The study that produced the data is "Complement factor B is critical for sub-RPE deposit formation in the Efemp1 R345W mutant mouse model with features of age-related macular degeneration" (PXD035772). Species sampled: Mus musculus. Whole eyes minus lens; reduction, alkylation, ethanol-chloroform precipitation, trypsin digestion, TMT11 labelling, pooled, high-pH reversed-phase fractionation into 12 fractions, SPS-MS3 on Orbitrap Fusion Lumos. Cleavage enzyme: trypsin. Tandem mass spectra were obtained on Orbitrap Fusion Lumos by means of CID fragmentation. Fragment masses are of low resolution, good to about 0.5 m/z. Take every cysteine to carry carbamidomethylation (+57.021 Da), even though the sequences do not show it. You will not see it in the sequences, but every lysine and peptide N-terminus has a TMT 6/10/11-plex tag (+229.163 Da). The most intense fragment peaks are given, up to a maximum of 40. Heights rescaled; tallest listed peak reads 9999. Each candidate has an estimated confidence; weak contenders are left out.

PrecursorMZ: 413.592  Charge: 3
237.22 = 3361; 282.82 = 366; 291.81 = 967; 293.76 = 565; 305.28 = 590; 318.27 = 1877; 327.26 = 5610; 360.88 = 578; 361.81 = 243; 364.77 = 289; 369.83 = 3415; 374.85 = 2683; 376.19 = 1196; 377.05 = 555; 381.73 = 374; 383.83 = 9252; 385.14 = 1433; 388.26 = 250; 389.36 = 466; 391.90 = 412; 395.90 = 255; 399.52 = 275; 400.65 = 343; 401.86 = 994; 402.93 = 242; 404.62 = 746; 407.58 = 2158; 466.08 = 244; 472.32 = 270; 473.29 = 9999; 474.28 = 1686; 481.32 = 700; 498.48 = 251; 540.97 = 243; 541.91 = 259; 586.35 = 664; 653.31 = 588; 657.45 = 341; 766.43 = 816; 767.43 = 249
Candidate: NHTAIPK
Certainty: almost certain
Could also be: n/a
PTMs: only the fixed ones
Monoisotopic mass: 1237.7549 Da
Matched intensity: 76%
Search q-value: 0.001
Protein: Myozenin-3 (Myoz3, Q8R4E4)
Location: 150-156
Specificity: one end was not made by the enzyme
Marked peaks: y2++ = 237.22; b3++ = 291.81; b4-H2O++ = 318.27; b4++ = 327.26; b5-H2O++ = 374.85; y1 = 376.19; b5++ = 383.83; p-H2O+++ = 407.58; y2 = 473.29; y2 13C = 474.28; b2 = 481.32; y3 = 586.35; b4 = 653.31; y4 = 657.45; b5 = 766.43; b5 13C = 767.43